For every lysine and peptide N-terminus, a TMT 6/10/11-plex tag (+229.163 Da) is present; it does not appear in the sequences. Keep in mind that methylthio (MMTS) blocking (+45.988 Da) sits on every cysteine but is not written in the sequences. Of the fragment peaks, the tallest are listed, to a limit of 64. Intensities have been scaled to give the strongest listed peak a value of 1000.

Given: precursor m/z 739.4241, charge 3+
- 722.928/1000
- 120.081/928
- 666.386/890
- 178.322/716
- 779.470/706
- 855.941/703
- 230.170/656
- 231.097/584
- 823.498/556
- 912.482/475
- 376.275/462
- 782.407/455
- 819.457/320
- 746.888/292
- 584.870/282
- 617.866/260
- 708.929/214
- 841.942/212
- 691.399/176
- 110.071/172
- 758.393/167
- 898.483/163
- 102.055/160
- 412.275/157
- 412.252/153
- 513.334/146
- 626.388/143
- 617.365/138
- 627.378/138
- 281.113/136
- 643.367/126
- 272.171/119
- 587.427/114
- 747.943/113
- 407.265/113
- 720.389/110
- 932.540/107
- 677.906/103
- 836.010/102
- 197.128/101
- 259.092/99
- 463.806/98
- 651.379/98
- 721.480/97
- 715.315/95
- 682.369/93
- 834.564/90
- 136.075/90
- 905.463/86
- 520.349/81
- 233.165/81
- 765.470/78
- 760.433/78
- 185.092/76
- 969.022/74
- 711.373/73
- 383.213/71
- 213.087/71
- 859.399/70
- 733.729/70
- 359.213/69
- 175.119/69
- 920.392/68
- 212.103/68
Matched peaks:
- y(1), 376.275
- y(2), 513.334
- y(3), 627.378
- y(5), 823.498
- y(5)++, 412.252
- b(4), 720.389
- b(5), 819.457
- b(6), 932.540
- b(2)-H3PO4, 412.275
- b(5)-H3PO4, 721.480
- b(6)-H3PO4, 834.564
- b(14)-NH3++, 912.482
- H immonium, 110.071
- F immonium, 120.081
- cleaved tag, 230.170
Proposed peptide: IS[Phospho]PLVLFSNLPVNHK
Confidence: near certain
Chemical formula: C95[13C]8H169N22[15N]2O27P
Monoisotopic mass: 2215.2536 Da
Bonds covered: 7 of 14
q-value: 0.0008
Source protein: Ashwin (Q922M7)
Location: 149-163
Protein's organism: Mus musculus
Neutral mass: 2215.250 Da

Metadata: Species: Mus musculus. Peptides were produced with trypsin as the protease. Spectra were acquired on Orbitrap Fusion Lumos.